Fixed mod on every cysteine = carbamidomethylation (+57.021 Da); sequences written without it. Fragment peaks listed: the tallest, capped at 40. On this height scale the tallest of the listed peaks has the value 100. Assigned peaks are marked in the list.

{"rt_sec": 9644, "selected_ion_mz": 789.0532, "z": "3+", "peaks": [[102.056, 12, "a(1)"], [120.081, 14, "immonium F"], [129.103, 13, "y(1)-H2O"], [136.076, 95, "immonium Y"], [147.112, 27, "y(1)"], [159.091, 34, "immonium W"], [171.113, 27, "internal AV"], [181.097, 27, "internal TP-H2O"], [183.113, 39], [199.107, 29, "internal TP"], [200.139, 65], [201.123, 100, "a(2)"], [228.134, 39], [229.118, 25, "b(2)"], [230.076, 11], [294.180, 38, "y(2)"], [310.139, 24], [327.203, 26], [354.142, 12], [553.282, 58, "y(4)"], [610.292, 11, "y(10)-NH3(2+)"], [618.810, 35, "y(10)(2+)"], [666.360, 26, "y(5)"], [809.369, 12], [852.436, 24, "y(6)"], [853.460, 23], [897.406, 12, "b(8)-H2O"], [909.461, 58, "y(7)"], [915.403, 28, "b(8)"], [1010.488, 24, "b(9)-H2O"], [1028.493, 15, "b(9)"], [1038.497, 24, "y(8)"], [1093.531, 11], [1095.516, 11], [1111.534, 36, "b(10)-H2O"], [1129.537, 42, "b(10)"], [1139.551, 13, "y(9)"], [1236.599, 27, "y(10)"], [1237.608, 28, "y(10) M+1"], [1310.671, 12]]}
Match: EVYAVTHDLTPTEGWIMQFK
Chance of being right: 0.99
Mods: none; Elemental formula: C109H161N25O32S; Error: -3.5 ppm; Bonds covered: 12 of 19; Observed mass: 2364.138 Da; Order taken from the database: E1-V2, Y3-D8, M17-Q18

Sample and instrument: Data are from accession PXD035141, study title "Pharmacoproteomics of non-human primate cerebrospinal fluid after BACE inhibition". The sample was prepared from Macaca mulatta. CSF (50 µL) digested with LysC and trypsin by FASP, desalted on C18 STAGE tips. 1 µg peptides on EASY-nLC 1000, 50 cm C18 column, 270 min gradient, Q Exactive, top 10 fragmentation, label-free quantification. Sample conditions: material: cerebrospinal fluid. Digestion of the proteins employed trypsin. Data were collected with HCD fragmentation on Q Exactive.